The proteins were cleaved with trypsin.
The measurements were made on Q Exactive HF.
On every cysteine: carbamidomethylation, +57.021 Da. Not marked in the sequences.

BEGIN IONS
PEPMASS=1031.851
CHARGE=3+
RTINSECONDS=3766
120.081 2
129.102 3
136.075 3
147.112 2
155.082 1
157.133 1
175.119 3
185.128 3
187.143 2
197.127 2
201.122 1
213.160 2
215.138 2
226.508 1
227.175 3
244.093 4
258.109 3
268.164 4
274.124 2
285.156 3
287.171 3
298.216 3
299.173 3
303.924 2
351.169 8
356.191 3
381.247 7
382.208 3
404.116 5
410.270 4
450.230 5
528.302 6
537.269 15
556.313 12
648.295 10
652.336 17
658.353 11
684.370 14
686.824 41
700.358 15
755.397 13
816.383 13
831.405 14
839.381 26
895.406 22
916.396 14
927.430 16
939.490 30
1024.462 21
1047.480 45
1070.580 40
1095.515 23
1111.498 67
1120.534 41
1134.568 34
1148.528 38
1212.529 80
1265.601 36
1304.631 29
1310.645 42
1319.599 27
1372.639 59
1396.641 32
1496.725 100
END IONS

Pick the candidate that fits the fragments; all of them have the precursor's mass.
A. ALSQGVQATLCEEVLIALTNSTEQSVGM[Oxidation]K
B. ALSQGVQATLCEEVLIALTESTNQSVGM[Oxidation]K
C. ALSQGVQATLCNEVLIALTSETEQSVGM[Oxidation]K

Answer: C

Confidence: firm
Peak identities:
147.112 → y1 +K
351.169 → y3 +GM[Oxidation]
450.230 → y4 +V
537.269 → y5 +S
895.406 → y8 +TEQ
1024.462 → y9 +E
1111.498 → y10 +S
1212.529 → y11 +T
1396.641 → y13 +AL
185.128 → b2 +AL
556.313 → b6
684.370 → b7 +Q
755.397 → b8 +A
1372.639 → b13
129.102 → y1-18
287.171 → y3-64
648.295 → y6-17
1310.645 → y24-17^2+
382.208 → b4-18
157.133 → a2
285.156 → internal-QGV
299.173 → internal-VQA
356.191 → internal-GVQA